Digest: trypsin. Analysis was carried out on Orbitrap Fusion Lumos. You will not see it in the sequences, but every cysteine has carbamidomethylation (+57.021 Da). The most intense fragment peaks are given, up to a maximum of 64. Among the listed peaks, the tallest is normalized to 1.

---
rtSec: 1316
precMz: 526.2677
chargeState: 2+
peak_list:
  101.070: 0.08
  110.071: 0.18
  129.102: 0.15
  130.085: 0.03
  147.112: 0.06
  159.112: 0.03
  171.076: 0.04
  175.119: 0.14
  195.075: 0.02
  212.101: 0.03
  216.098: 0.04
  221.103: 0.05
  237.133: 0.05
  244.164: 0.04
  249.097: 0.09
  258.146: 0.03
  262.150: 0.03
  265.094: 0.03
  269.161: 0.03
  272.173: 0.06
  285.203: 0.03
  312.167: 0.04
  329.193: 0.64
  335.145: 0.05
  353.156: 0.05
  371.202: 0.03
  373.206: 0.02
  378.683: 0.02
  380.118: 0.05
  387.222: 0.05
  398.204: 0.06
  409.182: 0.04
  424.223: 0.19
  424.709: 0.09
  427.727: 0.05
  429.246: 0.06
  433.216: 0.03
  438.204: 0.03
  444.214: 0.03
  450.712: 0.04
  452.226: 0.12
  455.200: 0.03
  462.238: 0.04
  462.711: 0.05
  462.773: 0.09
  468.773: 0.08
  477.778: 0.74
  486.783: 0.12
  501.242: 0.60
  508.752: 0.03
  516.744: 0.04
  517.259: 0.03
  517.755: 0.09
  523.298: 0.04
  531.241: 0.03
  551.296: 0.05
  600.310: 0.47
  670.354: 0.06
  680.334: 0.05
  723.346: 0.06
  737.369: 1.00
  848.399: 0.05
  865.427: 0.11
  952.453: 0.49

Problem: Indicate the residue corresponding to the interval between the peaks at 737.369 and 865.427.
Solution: Difference 128.058, in line with glutamine (Q) (residue mass 128.059).

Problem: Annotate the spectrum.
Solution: 175.119: y1 +R; 272.173: y2 +P; 329.193: y3 +G; 444.214: y4 +D; 501.242: y5 +G; 600.310: y6 +V; 737.369: y7 +H; 865.427: y8 +Q; 433.216: y8^2; 952.453: y9 +S; 452.226: b4; 551.296: b5 +V; 723.346: b7 +GD; 312.167: y3-17; 848.399: y8-17; 424.709: y8-17^2; 159.112: a2; 523.298: a5; 517.259: p-18^2; 517.755: p-17^2; 216.098: internal SQ; 237.133: internal HV; 335.145: internal SQH-18; 353.156: internal SQH; 409.182: internal HVGD; 101.070: imm(Q); 110.071: imm(H)

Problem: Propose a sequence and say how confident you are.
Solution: {"VSQHVGDGPR": "very high, 99%"}

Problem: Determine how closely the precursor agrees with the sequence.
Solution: The calculated m/z is 526.2676, so the error is +0.2 ppm.

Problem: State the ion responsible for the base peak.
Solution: The peak at m/z 737.369 comes from y7, that is, the last 7 residues (HVGDGPR), charge 1+.

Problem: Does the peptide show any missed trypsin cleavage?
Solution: None were missed.

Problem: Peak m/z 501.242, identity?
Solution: m/z 501.242 represents y5, namely the last 5 residues (GDGPR), charge 1+.